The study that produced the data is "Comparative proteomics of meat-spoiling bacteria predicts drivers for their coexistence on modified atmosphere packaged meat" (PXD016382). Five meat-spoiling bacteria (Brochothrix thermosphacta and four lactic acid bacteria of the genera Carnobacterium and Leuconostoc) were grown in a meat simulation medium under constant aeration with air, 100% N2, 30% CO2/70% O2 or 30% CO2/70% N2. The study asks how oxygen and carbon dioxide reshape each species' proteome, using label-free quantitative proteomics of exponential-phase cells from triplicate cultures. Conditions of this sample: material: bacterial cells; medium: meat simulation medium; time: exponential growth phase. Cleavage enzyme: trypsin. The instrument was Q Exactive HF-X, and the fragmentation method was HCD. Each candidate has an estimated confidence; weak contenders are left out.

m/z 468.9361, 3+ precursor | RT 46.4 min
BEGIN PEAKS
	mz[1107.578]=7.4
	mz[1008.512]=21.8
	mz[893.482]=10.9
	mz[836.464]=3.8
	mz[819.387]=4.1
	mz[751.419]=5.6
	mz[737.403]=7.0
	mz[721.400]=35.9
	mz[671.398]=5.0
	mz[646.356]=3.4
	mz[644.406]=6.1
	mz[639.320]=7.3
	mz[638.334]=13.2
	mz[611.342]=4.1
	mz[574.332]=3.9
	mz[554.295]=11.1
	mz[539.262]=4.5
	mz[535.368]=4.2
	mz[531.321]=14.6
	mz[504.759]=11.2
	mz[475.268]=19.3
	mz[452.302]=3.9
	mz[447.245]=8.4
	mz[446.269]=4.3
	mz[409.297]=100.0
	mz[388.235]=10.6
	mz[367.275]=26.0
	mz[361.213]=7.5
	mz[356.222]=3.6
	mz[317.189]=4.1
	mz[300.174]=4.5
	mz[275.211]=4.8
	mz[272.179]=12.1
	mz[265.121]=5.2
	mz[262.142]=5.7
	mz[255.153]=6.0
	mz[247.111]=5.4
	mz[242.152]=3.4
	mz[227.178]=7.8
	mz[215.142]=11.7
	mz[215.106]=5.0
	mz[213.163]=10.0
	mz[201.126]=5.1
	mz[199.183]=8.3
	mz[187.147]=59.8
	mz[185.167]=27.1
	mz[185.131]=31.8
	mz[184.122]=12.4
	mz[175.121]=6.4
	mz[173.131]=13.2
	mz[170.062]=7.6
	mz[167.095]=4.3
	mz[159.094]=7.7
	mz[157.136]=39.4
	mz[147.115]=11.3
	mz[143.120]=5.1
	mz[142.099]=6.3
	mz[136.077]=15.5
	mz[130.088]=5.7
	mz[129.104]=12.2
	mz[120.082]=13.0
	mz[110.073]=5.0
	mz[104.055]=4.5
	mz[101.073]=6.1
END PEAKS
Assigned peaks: 157.136 -> a_2, 185.131 -> b_2, 1008.512 -> y_9, 120.082 -> imm F, 129.104 -> y_1-H2O, 147.115 -> y_1, 504.759 -> y_9++, 554.295 -> y_10++, 893.482 -> y_8, 447.245 -> y_8++, 1107.578 -> y_10, 130.088 -> y_1-NH3, 275.211 -> y_2, 535.368 -> y_4, 836.464 -> y_7, 646.356 -> y_12++
Sequences that fit:
#1 LAIVDGN[+0.9840]GEFLKK | 0.98
Modifications: deamidation on N7
Calculated monoisotopic mass: 1403.7660 Da
Error: +14.5 ppm
Cleavages seen: 9 of 12
Observed mass: 1403.786 Da
Order taken from the database: N7-E9, F10-L11